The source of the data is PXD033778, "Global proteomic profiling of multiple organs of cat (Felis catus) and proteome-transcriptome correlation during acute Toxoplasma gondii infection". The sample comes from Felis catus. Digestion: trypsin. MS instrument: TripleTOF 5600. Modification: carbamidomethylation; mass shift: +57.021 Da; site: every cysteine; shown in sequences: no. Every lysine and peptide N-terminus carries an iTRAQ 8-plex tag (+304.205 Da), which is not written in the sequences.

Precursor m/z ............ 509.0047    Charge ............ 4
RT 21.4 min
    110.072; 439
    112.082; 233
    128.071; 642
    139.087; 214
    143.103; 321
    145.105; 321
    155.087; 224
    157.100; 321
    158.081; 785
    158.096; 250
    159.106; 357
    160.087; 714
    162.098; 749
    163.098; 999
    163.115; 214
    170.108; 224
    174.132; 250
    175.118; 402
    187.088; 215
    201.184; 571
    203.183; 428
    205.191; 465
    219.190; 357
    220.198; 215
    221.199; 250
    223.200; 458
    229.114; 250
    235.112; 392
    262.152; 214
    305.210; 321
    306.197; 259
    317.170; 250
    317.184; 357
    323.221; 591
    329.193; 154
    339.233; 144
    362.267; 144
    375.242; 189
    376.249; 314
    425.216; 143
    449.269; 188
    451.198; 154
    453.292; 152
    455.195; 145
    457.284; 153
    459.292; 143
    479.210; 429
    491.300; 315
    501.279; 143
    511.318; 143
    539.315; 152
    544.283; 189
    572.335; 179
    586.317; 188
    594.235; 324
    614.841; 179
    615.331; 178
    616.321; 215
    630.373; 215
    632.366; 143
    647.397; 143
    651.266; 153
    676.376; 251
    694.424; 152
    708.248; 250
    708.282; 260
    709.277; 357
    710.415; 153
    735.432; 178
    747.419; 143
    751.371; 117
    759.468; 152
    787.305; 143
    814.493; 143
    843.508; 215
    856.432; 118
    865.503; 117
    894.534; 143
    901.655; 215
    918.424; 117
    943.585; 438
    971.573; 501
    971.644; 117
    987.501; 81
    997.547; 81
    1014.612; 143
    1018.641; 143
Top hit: WRPVQAEGPGGDGCSR, 0.90
PTMs: only the fixed ones | Formula: C78[13C]7H133N28[15N]O27S | Error: +2.2 ppm | Intensity explained: 16% | Bond coverage: 10 of 15 | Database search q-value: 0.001 | Source protein: Tyrosine-protein kinase (TYK2, A0ABI7ZBF3) | Protein positions: 355-370 | Taxon: Felis catus | Order not shown by the fragments: P3-V4, A6-G8, G13-C14
Fragment ions: 175.118 [y1] | 262.152 [y2] | 479.210 [y4] | 491.300 [b1] | 594.235 [y5] | 614.841 [b8 2+] | 630.373 [b2-NH3] | 647.397 [b2] | 708.282 [y7] | 787.305 [y8-H2O] | 843.508 [b4] | 943.585 [a5] | 971.573 [b5]